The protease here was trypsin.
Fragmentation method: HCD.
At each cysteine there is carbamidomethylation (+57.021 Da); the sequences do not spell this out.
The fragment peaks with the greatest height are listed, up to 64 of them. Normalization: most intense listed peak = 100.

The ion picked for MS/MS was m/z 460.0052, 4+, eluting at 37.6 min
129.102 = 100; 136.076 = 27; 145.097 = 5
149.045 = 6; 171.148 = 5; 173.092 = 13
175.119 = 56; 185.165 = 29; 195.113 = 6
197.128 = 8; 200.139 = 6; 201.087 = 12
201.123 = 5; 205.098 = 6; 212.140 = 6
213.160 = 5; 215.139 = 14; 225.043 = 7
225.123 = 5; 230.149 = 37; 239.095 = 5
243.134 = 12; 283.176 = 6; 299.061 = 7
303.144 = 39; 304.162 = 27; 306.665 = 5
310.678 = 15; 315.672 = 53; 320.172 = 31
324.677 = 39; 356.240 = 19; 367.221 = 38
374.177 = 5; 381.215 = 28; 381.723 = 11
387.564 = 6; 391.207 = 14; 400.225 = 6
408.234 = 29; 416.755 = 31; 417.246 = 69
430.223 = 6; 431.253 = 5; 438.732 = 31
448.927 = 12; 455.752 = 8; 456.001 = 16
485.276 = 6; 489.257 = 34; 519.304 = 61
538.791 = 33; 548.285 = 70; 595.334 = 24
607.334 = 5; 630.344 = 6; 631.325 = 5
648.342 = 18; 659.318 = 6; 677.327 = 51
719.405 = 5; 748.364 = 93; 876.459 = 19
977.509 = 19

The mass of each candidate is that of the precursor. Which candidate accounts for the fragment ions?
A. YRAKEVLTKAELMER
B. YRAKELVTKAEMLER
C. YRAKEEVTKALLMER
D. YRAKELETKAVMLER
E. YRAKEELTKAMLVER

B
Matches among the b and y ions: 16 for A, 19 for B, 13 for C, 12 for D and 8 for E.

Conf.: 0.99
Annotated peaks: 136.076: immonium Y | 173.092: internal AE-CO | 175.119: y1 | 185.165: internal LV-CO | 200.139: internal AK | 201.087: internal AE | 201.123: internal VT | 212.140: internal TK-H2O | 213.160: internal LV | 215.139: internal EL-CO | 225.123: internal EL-H2O | 230.149: internal TK | 243.134: internal EL | 303.144: b2-NH3 | 304.162: y2 | 315.672: b5-H2O(2+) | 320.172: b2 | 324.677: b5(2+) | 356.240: internal RAK | 374.177: internal EML | 381.215: b6(2+) | 387.564: b10(3+) | 391.207: b3 | 417.246: y3 | 430.223: y7-NH3(2+) | 438.732: y7(2+) | 455.752: p-NH3(4+) | 456.001: p-NH3(4+) M+1 | 489.257: y8(2+) | 519.304: b4 | 538.791: y9(2+) | 548.285: y4 | 595.334: y10(2+) | 648.342: b5 | 659.318: y5-H2O | 677.327: y5 | 748.364: y6 | 876.459: y7 | 977.509: y8